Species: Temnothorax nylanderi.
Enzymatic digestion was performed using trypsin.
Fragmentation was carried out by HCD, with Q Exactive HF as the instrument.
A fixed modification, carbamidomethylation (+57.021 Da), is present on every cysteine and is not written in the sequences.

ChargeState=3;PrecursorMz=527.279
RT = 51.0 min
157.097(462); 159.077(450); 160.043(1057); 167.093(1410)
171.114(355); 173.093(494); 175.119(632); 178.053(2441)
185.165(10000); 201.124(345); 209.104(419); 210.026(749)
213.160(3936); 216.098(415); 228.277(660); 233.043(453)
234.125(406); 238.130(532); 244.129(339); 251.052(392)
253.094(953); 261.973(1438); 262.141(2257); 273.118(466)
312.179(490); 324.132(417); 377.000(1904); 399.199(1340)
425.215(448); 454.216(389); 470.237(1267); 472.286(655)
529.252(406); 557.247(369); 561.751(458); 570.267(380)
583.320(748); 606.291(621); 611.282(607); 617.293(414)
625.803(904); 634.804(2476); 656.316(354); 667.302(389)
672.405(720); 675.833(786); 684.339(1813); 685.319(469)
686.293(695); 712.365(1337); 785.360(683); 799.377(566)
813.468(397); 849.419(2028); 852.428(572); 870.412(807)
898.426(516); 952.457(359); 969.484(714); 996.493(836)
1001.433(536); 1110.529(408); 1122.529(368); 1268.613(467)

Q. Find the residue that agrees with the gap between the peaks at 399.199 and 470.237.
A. The observed gap, 71.038, agrees with the residue mass of alanine (A), 71.037.

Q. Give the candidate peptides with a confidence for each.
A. VLVGTNFHEIAHDK
ID confidence: firm

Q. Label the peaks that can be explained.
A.
262.141,y(2)
399.199,y(3)
470.237,y(4)
583.320,y(5)
712.365,y(6)
849.419,y(7)
425.215,y(7)++
996.493,y(8)
1110.529,y(9)
606.291,y(10)++
1268.613,y(11)
634.804,y(11)++
684.339,y(12)++
213.160,b(2)
244.129,y(2)-H2O
625.803,y(11)-H2O++
675.833,y(12)-NH3++
185.165,a(2)
157.097,int(VG)
159.077,int(GT)
209.104,int(AH)
216.098,int(TN)
253.094,int(HD)
273.118,int(GTN)
324.132,int(AHD)

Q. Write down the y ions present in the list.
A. y2, y3, y4, y5, y6, y7, y8, y9, y10, y11 and y12.